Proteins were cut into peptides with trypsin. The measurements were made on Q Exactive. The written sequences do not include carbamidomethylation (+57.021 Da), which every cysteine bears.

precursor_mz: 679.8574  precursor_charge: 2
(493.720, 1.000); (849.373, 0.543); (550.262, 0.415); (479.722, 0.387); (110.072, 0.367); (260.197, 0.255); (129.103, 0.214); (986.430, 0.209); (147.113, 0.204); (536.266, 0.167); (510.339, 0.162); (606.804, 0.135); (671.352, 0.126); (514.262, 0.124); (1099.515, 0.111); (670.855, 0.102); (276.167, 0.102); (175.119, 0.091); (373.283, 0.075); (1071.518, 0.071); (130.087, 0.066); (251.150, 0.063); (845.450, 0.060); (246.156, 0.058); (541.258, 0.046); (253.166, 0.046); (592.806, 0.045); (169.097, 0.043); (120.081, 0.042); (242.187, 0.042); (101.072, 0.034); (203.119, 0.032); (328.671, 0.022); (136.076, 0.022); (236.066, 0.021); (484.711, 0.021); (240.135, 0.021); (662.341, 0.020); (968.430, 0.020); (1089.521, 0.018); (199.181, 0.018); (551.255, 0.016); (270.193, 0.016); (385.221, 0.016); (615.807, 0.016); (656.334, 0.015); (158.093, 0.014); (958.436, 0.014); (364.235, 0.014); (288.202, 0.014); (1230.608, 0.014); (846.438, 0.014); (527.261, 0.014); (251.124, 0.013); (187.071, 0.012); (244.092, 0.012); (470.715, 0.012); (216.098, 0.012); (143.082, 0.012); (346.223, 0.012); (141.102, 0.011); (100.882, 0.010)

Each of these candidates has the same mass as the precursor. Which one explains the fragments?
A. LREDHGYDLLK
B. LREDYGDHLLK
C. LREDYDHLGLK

B, that is, LREDYGDHLLK.

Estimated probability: 0.99
Peak annotations:
147.113 → y1
260.197 → y2
373.283 → y3
510.339 → y4
845.450 → y7
1089.521 → y9
270.193 → b2
514.262 → b4
849.373 → b7
986.430 → b8
493.720 → b8^2+
1099.515 → b9
550.262 → b9^2+
606.804 → b10^2+
129.103 → y1-H2O
130.087 → y1-NH3
242.187 → y2-H2O
1071.518 → y9-H2O
253.166 → b2-NH3
968.430 → b8-H2O
484.711 → b8-H2O^2+
541.258 → b9-H2O^2+
958.436 → a8
670.855 → prec-H2O^2+
251.150 → HL internal
364.235 → HLL internal
110.072 → Imm-H
136.076 → Imm-Y
671.352 → prec-H2O^2+ iso1